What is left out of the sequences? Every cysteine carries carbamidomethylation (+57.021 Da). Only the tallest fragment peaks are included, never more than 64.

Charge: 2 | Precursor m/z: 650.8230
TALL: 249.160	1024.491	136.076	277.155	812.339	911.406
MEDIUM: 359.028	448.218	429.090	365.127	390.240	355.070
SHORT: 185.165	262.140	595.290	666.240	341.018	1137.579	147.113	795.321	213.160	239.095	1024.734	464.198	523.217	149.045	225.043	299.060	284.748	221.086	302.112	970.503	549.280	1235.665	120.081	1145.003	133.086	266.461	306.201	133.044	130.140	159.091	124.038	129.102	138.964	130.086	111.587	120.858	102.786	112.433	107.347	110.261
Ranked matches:
1) YILVCGFWDK: firm
Modified residues: only the fixed ones | Theoretical neutral mass: 1299.6322 Da | Mass error: -0.6 ppm | Bond coverage: 8 of 9 | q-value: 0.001 | Protein: Lipopolysaccharide-responsive and beige-like anchor protein (Lrba, Q9ESE1) | Protein positions: 2602-2611 | Protein's organism: Mus musculus | Order not fixed by the main ion series: C5-G6
Peak identities:
120.081 → imm F
129.102 → y1-H2O
130.086 → y1-NH3
133.044 → imm C(cam)
136.076 → imm Y
147.113 → y1
159.091 → imm W
185.165 → int LV-CO
213.160 → int LV
249.160 → a2
262.140 → y2
277.155 → b2
302.112 → int WD
365.127 → int CGF
390.240 → b3
448.218 → y3
464.198 → int VCGF
595.290 → y4
795.321 → y6-NH3
812.339 → y6
911.406 → y7
1024.491 → y8
1137.579 → y9

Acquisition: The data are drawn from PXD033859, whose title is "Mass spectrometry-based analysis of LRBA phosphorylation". The biological material was derived from Mus musculus. Sample details: strain: HEK293T; extract: trypsin digest. Proteolytic enzyme: trypsin. These spectra were measured on Orbitrap Fusion Lumos.